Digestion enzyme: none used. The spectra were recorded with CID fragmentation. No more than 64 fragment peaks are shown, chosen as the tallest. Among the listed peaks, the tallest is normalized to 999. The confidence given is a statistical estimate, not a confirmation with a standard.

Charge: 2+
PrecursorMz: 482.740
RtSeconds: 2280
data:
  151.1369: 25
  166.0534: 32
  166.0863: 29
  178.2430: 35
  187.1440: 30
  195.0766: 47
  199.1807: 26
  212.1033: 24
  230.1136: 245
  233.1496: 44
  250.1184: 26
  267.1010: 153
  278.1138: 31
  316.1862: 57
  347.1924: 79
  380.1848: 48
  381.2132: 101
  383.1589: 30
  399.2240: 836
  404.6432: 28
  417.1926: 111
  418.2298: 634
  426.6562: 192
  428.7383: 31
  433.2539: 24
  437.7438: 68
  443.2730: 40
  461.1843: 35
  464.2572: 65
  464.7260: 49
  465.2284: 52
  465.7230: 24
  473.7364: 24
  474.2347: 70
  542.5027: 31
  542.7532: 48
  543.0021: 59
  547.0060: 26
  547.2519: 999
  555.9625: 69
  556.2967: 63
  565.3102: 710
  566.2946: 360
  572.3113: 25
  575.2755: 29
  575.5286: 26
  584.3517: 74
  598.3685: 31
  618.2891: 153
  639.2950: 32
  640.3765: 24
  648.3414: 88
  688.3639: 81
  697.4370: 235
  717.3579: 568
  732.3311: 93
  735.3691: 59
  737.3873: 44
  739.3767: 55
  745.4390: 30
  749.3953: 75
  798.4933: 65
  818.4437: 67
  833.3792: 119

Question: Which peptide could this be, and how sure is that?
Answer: TQPGYANTL (0.99)

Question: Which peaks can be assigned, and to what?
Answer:
m/z 212.10: b(2)-H2O
m/z 230.11: b(2)
m/z 233.15: y(2)
m/z 347.19: y(3)
m/z 418.23: y(4)
m/z 473.74: parent-H2O^2+
m/z 547.25: b(5)
m/z 618.29: b(6)
m/z 717.36: y(7)-H2O
m/z 732.33: b(7)
m/z 735.37: y(7)
m/z 833.38: b(8)

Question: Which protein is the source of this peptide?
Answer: Solute carrier family 25 member 3 (SLC25A3, Q00325), residues 192 to 200.

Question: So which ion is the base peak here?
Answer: The ion at m/z 547.2519 is b(5), corresponding to the first 5 residues (TQPGY), charge 1+.

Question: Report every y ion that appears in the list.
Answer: y2, y3, y4 and y7.

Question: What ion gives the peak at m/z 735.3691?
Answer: Peak m/z 735.3691 -> y(7): the last 7 residues (PGYANTL), charge 1+.